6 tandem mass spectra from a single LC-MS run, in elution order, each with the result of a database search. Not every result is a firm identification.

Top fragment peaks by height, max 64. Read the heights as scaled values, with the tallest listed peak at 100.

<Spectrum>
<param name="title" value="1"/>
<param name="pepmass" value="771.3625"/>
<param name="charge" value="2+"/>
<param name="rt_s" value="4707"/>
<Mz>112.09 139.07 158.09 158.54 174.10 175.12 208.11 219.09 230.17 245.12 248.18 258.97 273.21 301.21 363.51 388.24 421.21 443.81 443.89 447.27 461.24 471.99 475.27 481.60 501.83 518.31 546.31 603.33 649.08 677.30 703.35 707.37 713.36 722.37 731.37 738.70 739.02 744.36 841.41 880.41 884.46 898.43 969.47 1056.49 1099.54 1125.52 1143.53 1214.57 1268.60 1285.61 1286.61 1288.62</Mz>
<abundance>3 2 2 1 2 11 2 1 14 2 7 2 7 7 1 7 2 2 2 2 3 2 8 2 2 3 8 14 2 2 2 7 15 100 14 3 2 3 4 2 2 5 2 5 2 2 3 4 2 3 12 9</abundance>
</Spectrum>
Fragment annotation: 175.12 -> y1 +R | 301.21 -> b1 +[TMT6plex]-A | 388.24 -> b2 +S | 475.27 -> b3 +S | 546.31 -> b4 +A | 603.33 -> b5 +G | 884.46 -> b8 +PPS | 1099.54 -> b11 +GSA | 158.09 -> y1-NH3 | 245.12 -> y2-NH3 | 744.36 -> y8-H3PO4 | 841.41 -> y9-H3PO4 | 421.21 -> y9-H3PO4²⁺ | 898.43 -> y10-H3PO4 | 969.47 -> y11-H3PO4 | 1056.49 -> y12-H3PO4 | 1143.53 -> y13-H3PO4 | 273.21 -> a1 | 447.27 -> a3 | 518.31 -> a4 | 722.37 -> parent-H3PO4²⁺ | 112.09 -> imm. R-NH3 | 230.17 -> whole tag
First choice: [TMT6plex]-ASSAGPPSGSAT[Phospho]SR
How sure: about even, 45%
Lower-ranked matches: [TMT6plex]-ASSAGPPSGS[Phospho]ATSR - less likely, 30%; [TMT6plex]-ASSAGPPSGSATS[Phospho]R - less likely, 20%

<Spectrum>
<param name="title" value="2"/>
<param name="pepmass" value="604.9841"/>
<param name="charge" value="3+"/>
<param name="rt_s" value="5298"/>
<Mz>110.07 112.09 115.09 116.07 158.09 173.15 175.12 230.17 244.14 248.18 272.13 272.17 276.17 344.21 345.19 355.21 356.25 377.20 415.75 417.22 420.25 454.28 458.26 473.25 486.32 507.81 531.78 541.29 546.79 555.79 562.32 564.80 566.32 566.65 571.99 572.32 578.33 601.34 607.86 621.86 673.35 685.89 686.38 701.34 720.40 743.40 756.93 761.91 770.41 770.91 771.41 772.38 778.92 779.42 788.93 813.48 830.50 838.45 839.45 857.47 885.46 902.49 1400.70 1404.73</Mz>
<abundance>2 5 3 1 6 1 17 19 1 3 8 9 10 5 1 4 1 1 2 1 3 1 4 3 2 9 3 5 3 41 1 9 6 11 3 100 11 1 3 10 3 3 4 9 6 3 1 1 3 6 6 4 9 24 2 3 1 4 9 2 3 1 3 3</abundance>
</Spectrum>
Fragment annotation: 175.12 -> y1 +R | 276.17 -> y2 +T | 344.21 -> b1 +[TMT6plex]-N | 458.26 -> b2 +N | 701.34 -> b4 +NE | 772.38 -> b5 +A | 885.46 -> b6 +L | 621.86 -> b7²⁺ +K[TMT6plex] | 685.89 -> b8²⁺ +Q | 158.09 -> y1-NH3 | 345.19 -> y3-H3PO4 | 473.25 -> y4-H3PO4 | 830.50 -> y5-H3PO4 | 415.75 -> y5-H3PO4²⁺ | 507.81 -> y7-H3PO4²⁺ | 686.38 -> y10-H3PO4²⁺ | 720.40 -> b9-H3PO4²⁺ | 673.35 -> a4 | 857.47 -> a6 | 572.32 -> parent-H3PO4³⁺ | 486.32 -> internal-K[TMT6plex]Q | 112.09 -> imm. R-NH3 | 230.17 -> whole tag
First choice: [TMT6plex]-NNNEALK[TMT6plex]QS[Phospho]TR
How sure: almost certain, 98%

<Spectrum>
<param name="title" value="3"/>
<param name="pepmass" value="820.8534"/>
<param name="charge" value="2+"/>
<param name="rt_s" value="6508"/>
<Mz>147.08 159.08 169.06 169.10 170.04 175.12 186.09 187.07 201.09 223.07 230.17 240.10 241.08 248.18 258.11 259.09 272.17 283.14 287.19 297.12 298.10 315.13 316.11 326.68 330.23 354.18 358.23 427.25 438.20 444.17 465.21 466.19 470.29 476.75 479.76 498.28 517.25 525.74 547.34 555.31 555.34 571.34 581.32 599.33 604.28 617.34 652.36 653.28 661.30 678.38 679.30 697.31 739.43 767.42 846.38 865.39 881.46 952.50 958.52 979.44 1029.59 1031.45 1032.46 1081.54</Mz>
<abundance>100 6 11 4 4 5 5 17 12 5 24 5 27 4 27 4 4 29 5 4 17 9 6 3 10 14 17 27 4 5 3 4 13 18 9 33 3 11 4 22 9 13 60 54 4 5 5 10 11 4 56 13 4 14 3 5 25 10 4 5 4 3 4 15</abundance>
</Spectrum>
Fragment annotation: 147.08 -> y1 +Q | 287.19 -> b1 +[TMT6plex]-G | 358.23 -> b2 +A | 697.31 -> b5 +S[Phospho]AT | 865.39 -> b7 +PA | 979.44 -> b8 +N | 258.11 -> y2-H2O | 259.09 -> y2-NH3 | 315.13 -> y3-H2O | 316.11 -> y3-NH3 | 444.17 -> y4-H2O | 427.25 -> b3-H3PO4 | 498.28 -> b4-H3PO4 | 599.33 -> b5-H3PO4 | 679.30 -> b5-H2O | 767.42 -> b7-H3PO4 | 881.46 -> b8-H3PO4 | 952.50 -> b9-H3PO4 | 1032.46 -> b9-H2O | 1081.54 -> b10-H3PO4 | 330.23 -> a2 | 159.08 -> internal-EG-CO | 169.06 -> internal-EG-H2O | 169.10 -> internal-PA | 186.09 -> internal-AN | 187.07 -> internal-EG | 201.09 -> internal-AE | 283.14 -> internal-PAN | 354.18 -> internal-PANA | 230.17 -> whole tag
First choice: [TMT6plex]-GAS[Phospho]ATPANAEEGEQ
How sure: almost certain, 99%

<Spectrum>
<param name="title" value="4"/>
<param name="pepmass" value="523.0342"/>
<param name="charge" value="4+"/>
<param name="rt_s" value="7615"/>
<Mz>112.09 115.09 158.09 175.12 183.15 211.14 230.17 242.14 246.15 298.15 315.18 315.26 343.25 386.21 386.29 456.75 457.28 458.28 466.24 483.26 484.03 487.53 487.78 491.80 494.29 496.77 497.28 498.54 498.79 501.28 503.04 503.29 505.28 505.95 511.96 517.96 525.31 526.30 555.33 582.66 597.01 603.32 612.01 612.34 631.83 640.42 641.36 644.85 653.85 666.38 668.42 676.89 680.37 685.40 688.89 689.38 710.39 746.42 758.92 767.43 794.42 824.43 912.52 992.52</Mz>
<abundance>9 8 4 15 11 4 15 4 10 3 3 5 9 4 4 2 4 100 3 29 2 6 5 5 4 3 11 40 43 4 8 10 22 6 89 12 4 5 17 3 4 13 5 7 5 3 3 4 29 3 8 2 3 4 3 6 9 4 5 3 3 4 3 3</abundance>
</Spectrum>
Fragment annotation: 175.12 -> y1 +R | 246.15 -> y2 +A | 343.25 -> b1 +[TMT6plex]-I | 458.28 -> b2 +D | 555.33 -> b3 +P | 668.42 -> b4 +L | 491.80 -> b7²⁺ +TGR | 641.36 -> b10²⁺ +PTT | 676.89 -> b11²⁺ +A | 158.09 -> y1-NH3 | 315.18 -> y3-H3PO4 | 386.21 -> y4-H3PO4 | 483.26 -> y5-H3PO4 | 242.14 -> y5-H3PO4²⁺ | 456.75 -> y9-H3PO4²⁺ | 505.28 -> y10-H3PO4²⁺ | 767.43 -> y15-H3PO4²⁺ | 746.42 -> b12-NH3²⁺ | 315.26 -> a1 | 640.42 -> a4 | 498.54 -> parent-H3PO4⁴⁺ | 183.15 -> internal-PL-CO | 211.14 -> internal-PL | 525.31 -> internal-PLTGR | 112.09 -> imm. R-NH3 | 230.17 -> whole tag | 498.79 -> parent-H3PO4⁴⁺ M+1
First choice: [TMT6plex]-IDPLTGRPTTARPAS[Phospho]AR
How sure: highly likely, 85%
Lower-ranked matches: [TMT6plex]-IDPLTGRPTT[Phospho]ARPASAR - less likely, 5%; [TMT6plex]-IDPLTGRPT[Phospho]TARPASAR - less likely, 5%

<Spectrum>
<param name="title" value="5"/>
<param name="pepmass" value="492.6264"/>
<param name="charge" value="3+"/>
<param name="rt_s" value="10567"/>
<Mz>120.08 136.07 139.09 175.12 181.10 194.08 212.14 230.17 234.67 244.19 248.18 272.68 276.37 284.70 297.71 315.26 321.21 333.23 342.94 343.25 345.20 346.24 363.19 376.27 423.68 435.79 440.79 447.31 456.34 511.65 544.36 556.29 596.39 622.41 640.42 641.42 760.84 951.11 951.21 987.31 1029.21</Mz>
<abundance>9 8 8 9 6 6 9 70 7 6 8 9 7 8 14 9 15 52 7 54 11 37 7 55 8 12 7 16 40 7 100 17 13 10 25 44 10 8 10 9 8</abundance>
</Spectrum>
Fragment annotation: 376.27 -> y1 +K[TMT6plex] | 447.31 -> y2 +A | 544.36 -> y3 +P | 272.68 -> y3²⁺ | 641.42 -> y4 +P | 321.21 -> y4²⁺ | 343.25 -> b1 +[TMT6plex]-L | 456.34 -> b2 +L | 640.42 -> b4-H3PO4 | 315.26 -> a1 | 230.17 -> whole tag
First choice: [TMT6plex]-LLTT[Phospho]PPPAK[TMT6plex]
How sure: highly likely, 85%
Lower-ranked matches: [TMT6plex]-LLT[Phospho]TPPPAK[TMT6plex] - less likely, 10%

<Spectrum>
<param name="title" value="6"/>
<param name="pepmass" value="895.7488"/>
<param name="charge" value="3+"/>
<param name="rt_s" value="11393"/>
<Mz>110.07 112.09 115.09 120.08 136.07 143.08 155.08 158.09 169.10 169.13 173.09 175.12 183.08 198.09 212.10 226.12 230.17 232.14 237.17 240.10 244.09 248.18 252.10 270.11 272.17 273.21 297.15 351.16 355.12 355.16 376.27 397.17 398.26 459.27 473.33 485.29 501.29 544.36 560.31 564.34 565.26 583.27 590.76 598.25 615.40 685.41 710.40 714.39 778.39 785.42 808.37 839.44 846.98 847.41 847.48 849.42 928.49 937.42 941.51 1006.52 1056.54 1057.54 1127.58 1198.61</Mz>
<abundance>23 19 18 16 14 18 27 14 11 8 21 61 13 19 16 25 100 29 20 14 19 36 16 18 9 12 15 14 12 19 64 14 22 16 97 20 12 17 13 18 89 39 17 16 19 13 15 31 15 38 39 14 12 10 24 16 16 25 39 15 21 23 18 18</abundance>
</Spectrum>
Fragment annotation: 175.12 -> y1 +R | 232.14 -> y2 +G | 459.27 -> y5 +GAV | 560.31 -> y6 +T | 778.39 -> y8 +AM[Oxidation] | 849.42 -> y9 +A | 397.17 -> b1 +[TMT6plex]-S[Phospho] | 583.27 -> b3 +VS | 808.37 -> b5 +PQ | 937.42 -> b6 +E | 158.09 -> y1-NH3 | 714.39 -> y8-CH4SO | 785.42 -> y9-CH4SO | 941.51 -> y11-CH4SO | 1056.54 -> y12-CH4SO | 1127.58 -> y13-CH4SO | 1198.61 -> y14-CH4SO | 398.26 -> b2-H3PO4 | 485.29 -> b3-H3PO4 | 565.26 -> b3-H2O | 710.40 -> b5-H3PO4 | 839.44 -> b6-H3PO4 | 244.09 -> internal-ADG | 355.16 -> internal-PQE | 598.25 -> internal-PQEQD | 112.09 -> imm. R-NH3 | 230.17 -> whole tag | 1057.54 -> y12-CH4SO M+1
First choice: [TMT6plex]-S[Phospho]VSPQEQDATAAADGVAAM[Oxidation]TGAVGR
How sure: highly likely, 85%

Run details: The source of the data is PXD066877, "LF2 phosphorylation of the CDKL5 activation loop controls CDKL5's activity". The sample analysed here came from Chlamydomonas reinhardtii. Conditions of this sample: method: TMT 6-plex, Q Exactive Plus. The protein sample was treated with trypsin for digestion. Fragmentation by HCD.